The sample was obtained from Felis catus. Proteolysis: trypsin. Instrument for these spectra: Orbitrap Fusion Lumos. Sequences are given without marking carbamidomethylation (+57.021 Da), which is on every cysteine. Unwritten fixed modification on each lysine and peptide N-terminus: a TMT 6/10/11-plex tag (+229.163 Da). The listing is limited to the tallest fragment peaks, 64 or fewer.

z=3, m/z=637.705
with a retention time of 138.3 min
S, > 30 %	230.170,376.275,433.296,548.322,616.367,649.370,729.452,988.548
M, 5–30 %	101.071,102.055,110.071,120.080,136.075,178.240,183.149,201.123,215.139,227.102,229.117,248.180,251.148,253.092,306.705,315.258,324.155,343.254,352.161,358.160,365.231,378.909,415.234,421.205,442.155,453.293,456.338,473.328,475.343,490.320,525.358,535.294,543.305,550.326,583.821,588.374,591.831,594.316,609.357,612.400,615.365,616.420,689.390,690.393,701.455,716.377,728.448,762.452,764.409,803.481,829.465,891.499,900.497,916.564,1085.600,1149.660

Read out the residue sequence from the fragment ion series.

The precursor appears at m/z 637.705 with charge 3+; its neutral mass is 1910.093 Da.

The y series is read from the C-terminus and starts from water plus a proton (19.018):
y1 376.275: +357.257 = K(+229.16)
y2 433.296: +57.021 = G
y3 548.322: +115.026 = tentatively D
y4 649.370: +101.048 = T
y5 762.452: +113.082 = L/I
y6 891.499: +129.047 = E
y7 988.548: +97.049 = P
y8 1085.600: +97.052 = P
Beyond the last y ion, up to the whole peptide (MH+): 825.50 = a gap that this step does not resolve

Series: b; read from: N-terminus; start: a proton (1.007):
b1 343.254: +342.247 = L/I with the terminal +229.16
b2 456.338: +113.084 = L/I
b3 616.367: +160.029 = C(+57.02)
b4 729.452: +113.085 = L/I
b ion 1149.660: +420.208 = a gap that this step does not resolve

Between the cleavages of b 729.452 and y 1085.600, by the precursor mass: 97.06 = P

Reading, N- to C-terminus: LLCLPPPELT<115.026>GK (unresolved stretches are given as masses). I and L are not distinguished.

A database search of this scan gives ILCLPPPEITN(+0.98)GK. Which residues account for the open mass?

115.026: N(+0.98), 115.027 by calculation
Total: 1910.095 Da calculated, 1910.093 Da from the precursor.

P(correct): 99%
Identified fragments: 376.275: y(1), 433.296: y(2), 548.322: y(3), 649.370: y(4), 762.452: y(5), 891.499: y(6), 988.548: y(7), 1085.600: y(8), 543.305: y(8)(2+), 591.831: y(9)(2+), 343.254: b(1), 456.338: b(2), 616.367: b(3), 729.452: b(4), 1149.660: b(8), 315.258: a(1), 588.374: a(3), 701.455: a(4), 215.139: IT internal, 227.102: PE internal, 324.155: PPE internal, 421.205: PPPE internal, 102.055: imm E, 230.170: intact tag